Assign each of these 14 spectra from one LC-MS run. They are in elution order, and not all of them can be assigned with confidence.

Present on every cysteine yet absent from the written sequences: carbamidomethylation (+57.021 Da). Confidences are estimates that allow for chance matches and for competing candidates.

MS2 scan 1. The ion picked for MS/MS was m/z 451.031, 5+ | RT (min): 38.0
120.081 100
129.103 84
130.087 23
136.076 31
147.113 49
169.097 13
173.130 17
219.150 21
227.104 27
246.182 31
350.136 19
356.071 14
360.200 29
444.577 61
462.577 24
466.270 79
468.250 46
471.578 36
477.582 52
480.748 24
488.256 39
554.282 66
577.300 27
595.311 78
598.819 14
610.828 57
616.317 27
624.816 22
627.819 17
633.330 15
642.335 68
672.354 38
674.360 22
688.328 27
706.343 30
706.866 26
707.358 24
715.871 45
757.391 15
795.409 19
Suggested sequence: KNSESKPKEPAFSPEEGYVK - 90%
Interpreted peaks: immonium F at 120.081, y1-H2O at 129.103, y1-NH3 at 130.087, immonium Y at 136.076, y1 at 147.113, internal PA at 169.097, internal EP at 227.104, y2 at 246.182, internal EGY at 350.136, y4 at 466.270, b13^3 at 477.582, y5-H2O at 577.300, y5 at 595.311, b11^2 at 598.819, b12^2 at 672.354, y6-H2O at 706.343, b13-H2O^2 at 706.866, b13-NH3^2 at 707.358, b13^2 at 715.871
Likely interfering peptide: KVFFSEGAQANR, 3+, precursor 451.90. Ions: y3 at 360.200, y4 at 488.256, y6 at 616.317, b7 at 795.409

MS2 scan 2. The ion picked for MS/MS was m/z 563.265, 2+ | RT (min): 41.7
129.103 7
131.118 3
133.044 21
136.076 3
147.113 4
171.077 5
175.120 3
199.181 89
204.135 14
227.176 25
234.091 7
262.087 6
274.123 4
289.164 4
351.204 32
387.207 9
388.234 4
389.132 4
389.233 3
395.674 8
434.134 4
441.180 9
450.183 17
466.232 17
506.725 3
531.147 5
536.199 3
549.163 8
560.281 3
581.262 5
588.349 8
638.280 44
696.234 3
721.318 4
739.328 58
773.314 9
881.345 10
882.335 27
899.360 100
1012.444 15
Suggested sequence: LLCTGDDFGK - 99%
Interpreted peaks: y1-H2O at 129.103, immonium C(cam) at 133.044, y1 at 147.113, a2 at 199.181, y2 at 204.135, b2 at 227.176, internal CT-CO at 234.091, internal CT at 262.087, internal LC at 274.123, y3 at 351.204, b3 at 387.207, internal TGDD at 389.132, internal CTGD at 434.134, y8-H2O^2 at 441.180, y8^2 at 450.183, y4 at 466.232, y9^2 at 506.725, y5 at 581.262, y6 at 638.280, y7-H2O at 721.318, y7 at 739.328, y8-H2O at 881.345, y8-NH3 at 882.335, y8 at 899.360, y9 at 1012.444

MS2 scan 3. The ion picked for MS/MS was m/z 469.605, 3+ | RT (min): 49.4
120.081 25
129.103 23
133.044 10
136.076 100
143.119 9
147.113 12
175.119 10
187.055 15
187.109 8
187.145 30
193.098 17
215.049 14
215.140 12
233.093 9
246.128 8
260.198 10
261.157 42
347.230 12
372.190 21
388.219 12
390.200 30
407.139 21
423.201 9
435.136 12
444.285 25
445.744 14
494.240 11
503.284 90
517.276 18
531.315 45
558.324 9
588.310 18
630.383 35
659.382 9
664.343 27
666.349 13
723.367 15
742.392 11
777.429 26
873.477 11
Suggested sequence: unassigned

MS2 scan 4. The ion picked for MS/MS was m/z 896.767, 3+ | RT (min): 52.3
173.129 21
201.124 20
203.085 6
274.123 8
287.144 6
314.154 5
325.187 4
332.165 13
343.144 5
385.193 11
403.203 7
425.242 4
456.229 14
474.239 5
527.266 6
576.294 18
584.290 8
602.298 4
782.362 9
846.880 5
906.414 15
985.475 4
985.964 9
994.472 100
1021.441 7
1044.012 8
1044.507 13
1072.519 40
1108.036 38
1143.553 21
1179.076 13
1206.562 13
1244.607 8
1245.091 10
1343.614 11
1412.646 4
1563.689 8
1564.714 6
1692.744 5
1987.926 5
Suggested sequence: SIMAAAGVPVVEGYHGKDQSDQCLR - 99%
Interpreted peaks: a2 at 173.129, b2 at 201.124, internal MA at 203.085, internal CL at 274.123, b3-H2O at 314.154, internal AGVP at 325.187, b3 at 332.165, b4-H2O at 385.193, b4 at 403.203, internal PVVE at 425.242, b5-H2O at 456.229, b5 at 474.239, b6-H2O at 527.266, y4 at 576.294, b7-H2O at 584.290, b7 at 602.298, y13^2 at 782.362, y14^2 at 846.880, y7 at 906.414, y17-H2O^2 at 985.475, y17-NH3^2 at 985.964, y17^2 at 994.472, y8 at 1021.441, y18^2 at 1044.012, y18^2 iso1 at 1044.507, y19^2 at 1072.519, y20^2 at 1108.036, y21^2 at 1143.553, y22^2 at 1179.076, y10 at 1206.562, y23^2 at 1244.607, y11 at 1343.614, y13 at 1563.689, y14 at 1692.744, y17 at 1987.926

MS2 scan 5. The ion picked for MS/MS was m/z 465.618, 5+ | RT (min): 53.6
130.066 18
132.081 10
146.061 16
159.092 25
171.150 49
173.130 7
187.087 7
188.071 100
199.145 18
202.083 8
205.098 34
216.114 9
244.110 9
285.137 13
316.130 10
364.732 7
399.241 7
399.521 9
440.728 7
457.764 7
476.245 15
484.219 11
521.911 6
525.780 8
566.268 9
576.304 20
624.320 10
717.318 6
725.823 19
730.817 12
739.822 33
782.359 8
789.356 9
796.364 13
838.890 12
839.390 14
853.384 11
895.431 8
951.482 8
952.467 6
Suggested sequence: none found

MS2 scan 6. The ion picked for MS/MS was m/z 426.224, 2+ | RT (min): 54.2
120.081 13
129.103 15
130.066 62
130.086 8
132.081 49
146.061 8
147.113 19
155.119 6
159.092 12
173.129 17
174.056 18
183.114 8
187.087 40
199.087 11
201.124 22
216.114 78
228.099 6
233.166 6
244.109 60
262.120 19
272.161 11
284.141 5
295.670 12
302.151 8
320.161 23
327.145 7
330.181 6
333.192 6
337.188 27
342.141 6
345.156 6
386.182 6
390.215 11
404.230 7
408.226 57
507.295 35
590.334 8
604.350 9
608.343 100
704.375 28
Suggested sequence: none found

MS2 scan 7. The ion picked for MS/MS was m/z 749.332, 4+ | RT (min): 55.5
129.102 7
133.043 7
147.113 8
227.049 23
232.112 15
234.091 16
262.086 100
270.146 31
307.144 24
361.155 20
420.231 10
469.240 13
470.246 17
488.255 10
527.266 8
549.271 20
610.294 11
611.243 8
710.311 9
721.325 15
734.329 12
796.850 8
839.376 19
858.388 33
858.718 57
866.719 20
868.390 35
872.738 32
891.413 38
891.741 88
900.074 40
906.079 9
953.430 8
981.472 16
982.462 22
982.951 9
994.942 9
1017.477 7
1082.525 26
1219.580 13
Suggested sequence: unassigned

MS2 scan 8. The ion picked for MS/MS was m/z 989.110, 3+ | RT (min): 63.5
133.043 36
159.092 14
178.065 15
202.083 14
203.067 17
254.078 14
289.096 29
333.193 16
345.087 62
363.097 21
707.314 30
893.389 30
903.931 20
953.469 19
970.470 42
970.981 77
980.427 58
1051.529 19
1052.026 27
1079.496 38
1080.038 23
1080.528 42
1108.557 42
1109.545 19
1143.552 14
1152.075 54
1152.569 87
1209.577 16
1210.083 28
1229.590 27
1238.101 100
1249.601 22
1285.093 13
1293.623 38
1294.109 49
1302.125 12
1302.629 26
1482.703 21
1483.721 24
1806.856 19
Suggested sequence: unknown

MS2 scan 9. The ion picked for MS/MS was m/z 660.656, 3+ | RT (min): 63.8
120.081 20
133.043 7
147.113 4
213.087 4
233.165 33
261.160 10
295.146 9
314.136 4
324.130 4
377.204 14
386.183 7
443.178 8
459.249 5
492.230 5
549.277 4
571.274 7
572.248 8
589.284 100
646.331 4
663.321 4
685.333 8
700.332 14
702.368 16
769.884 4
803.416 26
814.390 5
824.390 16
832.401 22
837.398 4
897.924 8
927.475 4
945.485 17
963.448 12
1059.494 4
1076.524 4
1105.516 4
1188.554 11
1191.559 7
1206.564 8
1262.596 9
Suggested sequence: no reliable match

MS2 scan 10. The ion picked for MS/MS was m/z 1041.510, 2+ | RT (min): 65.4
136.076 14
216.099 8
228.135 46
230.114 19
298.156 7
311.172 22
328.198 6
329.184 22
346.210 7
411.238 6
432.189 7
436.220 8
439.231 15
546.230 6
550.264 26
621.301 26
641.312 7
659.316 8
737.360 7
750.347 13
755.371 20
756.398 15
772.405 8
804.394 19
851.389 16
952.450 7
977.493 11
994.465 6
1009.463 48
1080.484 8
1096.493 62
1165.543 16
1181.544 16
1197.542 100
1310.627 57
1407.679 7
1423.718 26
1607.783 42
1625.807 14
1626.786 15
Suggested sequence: no peptide assigned

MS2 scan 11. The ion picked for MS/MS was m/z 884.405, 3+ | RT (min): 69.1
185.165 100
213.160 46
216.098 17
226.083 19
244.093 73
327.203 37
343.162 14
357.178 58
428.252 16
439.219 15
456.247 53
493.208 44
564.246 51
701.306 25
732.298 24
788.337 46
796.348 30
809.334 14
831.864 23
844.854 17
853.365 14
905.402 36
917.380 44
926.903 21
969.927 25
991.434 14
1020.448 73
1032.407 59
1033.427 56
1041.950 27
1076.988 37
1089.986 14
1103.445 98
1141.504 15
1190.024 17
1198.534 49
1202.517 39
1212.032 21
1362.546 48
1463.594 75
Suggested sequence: no confident match

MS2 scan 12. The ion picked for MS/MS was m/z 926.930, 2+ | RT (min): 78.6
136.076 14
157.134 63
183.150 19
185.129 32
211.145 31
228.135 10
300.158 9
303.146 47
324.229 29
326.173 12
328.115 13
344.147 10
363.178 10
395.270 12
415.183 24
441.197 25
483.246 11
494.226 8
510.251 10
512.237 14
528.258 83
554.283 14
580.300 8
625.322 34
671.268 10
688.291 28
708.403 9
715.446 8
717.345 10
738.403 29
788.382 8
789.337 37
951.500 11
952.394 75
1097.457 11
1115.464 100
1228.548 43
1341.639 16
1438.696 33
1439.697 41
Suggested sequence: no peptide assigned

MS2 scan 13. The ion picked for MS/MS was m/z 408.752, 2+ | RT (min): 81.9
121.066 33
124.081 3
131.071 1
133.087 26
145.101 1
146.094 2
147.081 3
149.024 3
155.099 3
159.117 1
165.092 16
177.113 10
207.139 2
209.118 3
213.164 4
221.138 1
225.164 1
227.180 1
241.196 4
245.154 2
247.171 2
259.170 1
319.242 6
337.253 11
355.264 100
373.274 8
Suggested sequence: no reliable match

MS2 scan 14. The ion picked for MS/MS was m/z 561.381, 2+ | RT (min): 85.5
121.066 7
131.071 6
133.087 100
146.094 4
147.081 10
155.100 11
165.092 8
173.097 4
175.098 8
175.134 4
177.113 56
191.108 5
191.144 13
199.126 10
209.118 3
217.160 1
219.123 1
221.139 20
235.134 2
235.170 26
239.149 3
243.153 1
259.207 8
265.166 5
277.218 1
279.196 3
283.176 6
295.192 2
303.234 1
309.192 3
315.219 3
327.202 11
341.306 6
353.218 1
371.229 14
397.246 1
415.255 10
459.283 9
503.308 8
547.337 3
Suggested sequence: no confident match

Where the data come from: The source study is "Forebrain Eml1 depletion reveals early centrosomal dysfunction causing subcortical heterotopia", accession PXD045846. This one is from Mus musculus. Recorded for this sample: strain: Neuro2A; material: cells; genotype: BioID-EML1 T243A mutant; treatment: biotin; dose: 0.05 mM; extract: streptavidin pull-down of biotinylated proteins. Proteolysis was carried out with trypsin. These are HCD spectra acquired on Q Exactive.